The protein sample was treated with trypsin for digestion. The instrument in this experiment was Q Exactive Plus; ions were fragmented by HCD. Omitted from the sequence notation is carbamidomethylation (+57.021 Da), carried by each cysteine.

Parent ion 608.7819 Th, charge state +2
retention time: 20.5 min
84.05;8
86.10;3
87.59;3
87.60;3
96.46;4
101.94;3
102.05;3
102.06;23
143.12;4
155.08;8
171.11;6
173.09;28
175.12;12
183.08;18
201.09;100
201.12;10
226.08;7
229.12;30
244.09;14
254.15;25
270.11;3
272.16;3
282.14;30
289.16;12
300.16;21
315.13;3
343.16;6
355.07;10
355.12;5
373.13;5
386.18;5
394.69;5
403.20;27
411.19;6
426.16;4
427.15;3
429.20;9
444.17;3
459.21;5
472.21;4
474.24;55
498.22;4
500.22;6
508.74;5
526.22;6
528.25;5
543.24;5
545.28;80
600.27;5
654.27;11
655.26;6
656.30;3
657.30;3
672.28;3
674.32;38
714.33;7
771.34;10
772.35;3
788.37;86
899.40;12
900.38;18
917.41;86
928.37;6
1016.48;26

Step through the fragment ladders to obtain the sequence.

Precursor: m/z 608.7819; charge: 2+; neutral mass: 1215.549 Da.

Starting from water plus a proton (19.018), the y series reads from the C-terminus:
y1 175.12: +156.10 = R
y2 289.16: +114.04 = N
y3 403.20: +114.04 = N
y4 474.24: +71.04 = A
y5 545.28: +71.04 = A
y6 674.32: +129.04 = E
y7 788.37: +114.05 = N
y8 917.41: +129.04 = E
y9 1016.48: +99.07 = V
Remainder from the last y ion to MH+: 200.08 = perhaps A + E (order unknown)

Start at 1.007 (a proton) and follow the b series from the N-terminus:
b2 201.09: +200.08 = perhaps A + E (order unknown)
b3 300.16: +99.07 = V
b4 429.20: +129.04 = E
b5 543.24: +114.04 = N

From these steps alone: {200.08}VENEAANNR.

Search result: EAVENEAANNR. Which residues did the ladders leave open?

EA accounts for the 200.08 gap (calc. 200.080).
The whole peptide comes to 1215.548 Da, against 1215.549 measured.

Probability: 99%
Fragment assignments:
m/z 84.05: imm E-H2O
m/z 102.06: a1+
m/z 143.12: int(AV-CO)
m/z 171.11: int(AV)
m/z 173.09: a2+
m/z 175.12: y1+
m/z 183.08: b2-H2O+
m/z 201.09: b2+
m/z 201.12: int(VE-CO)
m/z 226.08: int(EN-H2O)
m/z 229.12: int(VE)
m/z 244.09: int(EN)
m/z 272.16: a3+
m/z 282.14: b3-H2O+
m/z 289.16: y2+
m/z 300.16: b3+
m/z 315.13: int(NEA)
m/z 343.16: int(VEN)
m/z 355.12: int(ENE-H2O)
m/z 373.13: int(ENE)
m/z 386.18: y3-NH3+
m/z 394.69: y7++
m/z 403.20: y3+
m/z 411.19: b4-H2O+
m/z 429.20: b4+
m/z 444.17: int(ENEA)
m/z 459.21: y8++
m/z 472.21: int(VENE)
m/z 474.24: y4+
m/z 500.22: y9-NH3++
m/z 508.74: y9++
m/z 526.22: b5-NH3+
m/z 528.25: y5-NH3+
m/z 543.24: b5+
m/z 545.28: y5+
m/z 600.27: precursor-NH3++
m/z 654.27: b6-H2O+
m/z 655.26: b6-NH3+
m/z 674.32: y6+
m/z 771.34: y7-NH3+
m/z 788.37: y7+
m/z 899.40: y8-H2O+
m/z 900.38: y8-NH3+
m/z 917.41: y8+
m/z 1016.48: y9+